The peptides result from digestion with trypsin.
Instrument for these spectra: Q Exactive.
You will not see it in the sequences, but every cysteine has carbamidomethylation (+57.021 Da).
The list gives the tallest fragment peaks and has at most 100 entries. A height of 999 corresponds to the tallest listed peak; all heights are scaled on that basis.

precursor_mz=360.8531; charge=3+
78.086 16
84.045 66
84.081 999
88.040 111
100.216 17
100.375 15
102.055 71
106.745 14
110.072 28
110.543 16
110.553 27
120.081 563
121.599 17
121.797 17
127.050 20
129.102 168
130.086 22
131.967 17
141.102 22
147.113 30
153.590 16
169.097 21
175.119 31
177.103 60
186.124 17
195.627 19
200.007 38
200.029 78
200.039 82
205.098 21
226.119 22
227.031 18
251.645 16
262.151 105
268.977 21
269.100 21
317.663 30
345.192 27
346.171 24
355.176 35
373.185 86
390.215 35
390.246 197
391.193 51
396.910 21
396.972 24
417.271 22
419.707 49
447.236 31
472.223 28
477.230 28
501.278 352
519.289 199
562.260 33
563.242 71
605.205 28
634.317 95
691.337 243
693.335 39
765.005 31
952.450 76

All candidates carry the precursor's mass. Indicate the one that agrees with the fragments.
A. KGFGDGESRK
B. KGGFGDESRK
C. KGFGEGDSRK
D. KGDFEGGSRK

(B)
Matched b and y ions per candidate: 10 for A, 14 for B, 8 for C and 5 for D.

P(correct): 0.99
Marked peaks:
* 84.081 = immonium K-17
* 120.081 = immonium F
* 501.278 = y4-18
* 691.337 = y6
* 519.289 = y4
* 390.246 = y3
* 129.102 = y1-18
* 88.040 = immonium D
* 634.317 = y5
* 373.185 = b4-17
* 952.450 = y9
* 102.055 = immonium E
* 84.045 = immonium E-18
* 177.103 = int GF-28
* 419.707 = y7^2
* 355.176 = p-17^3
* 390.215 = b4
* 562.260 = b6
* 447.236 = b5
* 147.113 = y1
* 317.663 = y5^2
* 346.171 = y6^2
* 226.119 = b3-17
* 130.086 = y1-17
* 169.097 = b2-17
* 205.098 = int GF
* 195.627 = y3^2
* 186.124 = b2